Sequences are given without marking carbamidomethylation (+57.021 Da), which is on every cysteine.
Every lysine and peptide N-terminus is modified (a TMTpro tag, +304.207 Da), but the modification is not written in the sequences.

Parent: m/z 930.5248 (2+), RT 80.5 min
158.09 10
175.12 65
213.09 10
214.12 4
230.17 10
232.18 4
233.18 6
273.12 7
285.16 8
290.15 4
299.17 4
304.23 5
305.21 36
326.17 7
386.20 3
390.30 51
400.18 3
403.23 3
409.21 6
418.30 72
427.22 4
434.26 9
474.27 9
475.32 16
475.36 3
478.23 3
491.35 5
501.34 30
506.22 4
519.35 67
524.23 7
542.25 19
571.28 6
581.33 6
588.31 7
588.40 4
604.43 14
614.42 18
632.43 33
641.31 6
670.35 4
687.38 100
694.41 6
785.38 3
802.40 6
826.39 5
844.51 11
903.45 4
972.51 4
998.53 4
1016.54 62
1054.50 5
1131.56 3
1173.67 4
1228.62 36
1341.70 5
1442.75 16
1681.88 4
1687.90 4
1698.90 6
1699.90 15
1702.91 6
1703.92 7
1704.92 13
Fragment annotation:
mz,ion
175.12,y1
290.15,y2
403.23,y3
474.27,y4
588.31,y5
687.38,y6
802.40,y7
903.45,y8
1016.54,y9
1131.56,y10
1228.62,y11
1341.70,y12
1442.75,y13
418.30,b1
519.35,b2
632.43,b3
844.51,b5
1173.67,b8
158.09,y1-NH3
273.12,y2-NH3
386.20,y3-NH3
571.28,y5-NH3
670.35,y6-NH3
785.38,y7-NH3
998.53,y9-H2O
501.34,b2-H2O
614.42,b3-H2O
390.30,a1
491.35,a2
604.43,a3
213.09,int(PD)
214.12,int(VN)
285.16,int(VNA)
299.17,int(NAI)
326.17,int(IPD)
400.18,int(DVNA)
427.22,int(TIPD)
542.25,int(PDLTD)
641.31,int(PDLTDV)
305.21,tag ion
Putative IDs:
#1 ITIPDLTDVNAIDR, probability 0.99
Chemical formula: C75[13C]7H139N19[15N]2O27
Calculated mass: 1859.0325 Da
Bonds covered: 13 of 13
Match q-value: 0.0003
Protein match: Gamma-aminobutyric acid receptor subunit beta-2 (Gabrb2, P63138)
Location: 438-451
Residues the ladder does not order: none

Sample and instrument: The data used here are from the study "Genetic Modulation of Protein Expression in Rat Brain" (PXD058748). Source organism: Rattus norvegicus. Sample details: material: whole brain. Proteins were cut into peptides with trypsin. The measurements used Orbitrap Fusion as the mass spectrometer and HCD for fragmentation.